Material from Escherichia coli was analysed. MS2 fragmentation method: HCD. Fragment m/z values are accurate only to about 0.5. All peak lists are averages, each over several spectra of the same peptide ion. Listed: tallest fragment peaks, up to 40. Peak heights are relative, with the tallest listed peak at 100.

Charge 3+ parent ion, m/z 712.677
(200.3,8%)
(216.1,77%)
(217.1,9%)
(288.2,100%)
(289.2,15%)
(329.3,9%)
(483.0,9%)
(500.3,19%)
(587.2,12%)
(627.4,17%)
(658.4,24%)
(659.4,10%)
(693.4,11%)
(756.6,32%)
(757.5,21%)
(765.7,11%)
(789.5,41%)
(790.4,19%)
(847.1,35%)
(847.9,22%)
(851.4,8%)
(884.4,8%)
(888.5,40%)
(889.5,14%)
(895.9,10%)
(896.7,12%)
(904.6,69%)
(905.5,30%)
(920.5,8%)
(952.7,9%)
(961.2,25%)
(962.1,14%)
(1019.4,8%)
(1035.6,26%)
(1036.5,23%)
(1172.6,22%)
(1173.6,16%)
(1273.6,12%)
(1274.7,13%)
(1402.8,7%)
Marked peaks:
mz,ion
288.2,y(2)
500.3,y(4)
658.4,y(6)
789.5,y(7)
888.5,y(8)
1035.6,y(9)
1172.6,y(10)
587.2,y(10)++
1273.6,y(11)
765.7,y(13)++
847.1,y(14)++
904.6,y(15)++
961.2,y(16)++
216.1,b(2)
329.3,b(3)
756.6,y(13)-H2O++
659.4,y(6) M+1
790.4,y(7) M+1
889.5,y(8) M+1
1173.6,y(10) M+1
Likeliest peptide: TNLN[Deamidated]YQQTHFVMSAPDIR (0.98)
Molecular formula: C93H142N26O30S | Theoretical neutral mass: 2135.0106 Da | Bonds covered: 12 of 17 | Protein: Probable GTP-binding protein EngB (engB, P0A6P7) | Location: 2-19 | Taxon: Escherichia coli | Order taken from the database: T1-N2, S13-A14, P15-D16, I17-R18